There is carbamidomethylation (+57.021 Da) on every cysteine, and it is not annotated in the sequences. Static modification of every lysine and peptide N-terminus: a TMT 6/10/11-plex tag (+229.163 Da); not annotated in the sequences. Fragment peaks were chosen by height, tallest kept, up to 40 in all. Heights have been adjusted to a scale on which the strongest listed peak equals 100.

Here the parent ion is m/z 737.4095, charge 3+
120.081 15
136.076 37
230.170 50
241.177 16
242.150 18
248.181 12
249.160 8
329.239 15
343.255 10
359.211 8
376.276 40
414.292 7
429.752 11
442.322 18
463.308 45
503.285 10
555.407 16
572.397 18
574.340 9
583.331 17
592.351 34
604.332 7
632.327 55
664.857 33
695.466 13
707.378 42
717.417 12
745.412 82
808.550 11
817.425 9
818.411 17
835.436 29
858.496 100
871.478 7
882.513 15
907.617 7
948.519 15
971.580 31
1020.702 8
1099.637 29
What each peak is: imm. Y at 136.076; intact tag at 230.170; int LQ at 242.150; b1 at 343.255; y1 at 376.276; y2 at 463.308; b2 at 503.285; y3-18 at 574.340; y3 at 592.351; a3 at 604.332; b3 at 632.327; y4 at 707.378; a4 at 717.417; b4 at 745.412; y5-18 at 817.425; y5-17 at 818.411; y5 at 835.436; b5 at 858.496; y6 at 948.519; b6 at 971.580; b7 at 1099.637
Ranking: {"ICEILLQYLQDESK": 0.99}
PTMs: only the fixed ones
Molecular formula: C93[13C]8H166N20[15N]2O30S
Mass error: -0.1 ppm
Bonds covered: 13 of 13
Source protein: Sentrin-specific protease 2 (SENP2, Q9HC62)
Taxon: Homo sapiens
Order not shown by the fragments: none

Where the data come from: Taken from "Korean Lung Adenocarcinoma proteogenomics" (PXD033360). Taxon: Homo sapiens. Sample details: material: lung tissue; clinical group: never-smoker lung adenocarcinoma without EGFR or ALK alteration; extract: tryptic peptides, high-pH reversed-phase fraction, global proteome; fraction: 10. The enzyme used for digestion was trypsin. The fragmentation method was HCD, and the measurements were made on Q Exactive.